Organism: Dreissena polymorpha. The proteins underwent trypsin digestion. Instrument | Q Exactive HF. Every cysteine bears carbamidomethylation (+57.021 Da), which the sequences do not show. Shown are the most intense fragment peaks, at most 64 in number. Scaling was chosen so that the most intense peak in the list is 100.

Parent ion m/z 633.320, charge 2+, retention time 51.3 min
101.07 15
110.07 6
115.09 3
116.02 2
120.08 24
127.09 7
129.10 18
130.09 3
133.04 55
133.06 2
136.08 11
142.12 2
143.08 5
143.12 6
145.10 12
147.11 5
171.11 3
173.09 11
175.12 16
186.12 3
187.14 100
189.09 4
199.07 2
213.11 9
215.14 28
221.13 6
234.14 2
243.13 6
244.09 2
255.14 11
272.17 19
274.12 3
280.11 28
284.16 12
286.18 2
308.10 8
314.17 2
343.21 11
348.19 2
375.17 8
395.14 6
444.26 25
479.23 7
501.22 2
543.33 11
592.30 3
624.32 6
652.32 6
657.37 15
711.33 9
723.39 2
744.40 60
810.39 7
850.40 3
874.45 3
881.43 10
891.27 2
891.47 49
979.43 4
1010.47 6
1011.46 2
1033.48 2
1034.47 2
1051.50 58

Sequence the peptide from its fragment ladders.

The neutral mass calculated from the precursor m/z 633.320 and charge 2+ is 1264.625 Da.

y series, reading in from the C-terminus, initial value water plus a proton (19.018):
y1 175.12: +156.10 = R
y2 272.17: +97.05 = P
y3 343.21: +71.04 = A
y4 444.26: +101.05 = T
y5 543.33: +99.07 = V
y6 657.37: +114.04 = N
y7 744.40: +87.03 = S
y8 891.47: +147.07 = F
y9 1051.50: +160.03 = C(+57.02)
How far from the last y ion to MH+? 214.13 = maybe L/I + T; order not shown

b ladder (N-terminus first), start = proton (1.007):
b2 215.14: +214.13 = maybe L/I + T; order not shown
b3 375.17: +160.03 = C(+57.02)

The steps fix <gap 214.13>CFSNVTAPR, where a mass stands for residues that they leave open.

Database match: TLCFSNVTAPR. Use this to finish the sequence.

214.13 = TL (calculated 214.132)
Its calculated mass is 1264.623 Da, and the precursor gives 1264.625.

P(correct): 99%
Annotated peaks:
immonium F 120.08
immonium C(cam) 133.04
int TA-CO 145.10
int TA 173.09
y1 175.12
a2 187.14
b2 215.14
y2-NH3 255.14
y2 272.17
int LC 274.12
int CF-CO 280.11
int CF 308.10
y3 343.21
b3 375.17
int CFS 395.14
y4 444.26
y5 543.33
precursor-H2O 2+ 624.32
y6 657.37
y7 744.40
y8-NH3 874.45
y8 891.47
y9-H2O 1033.48
y9-NH3 1034.47
y9 1051.50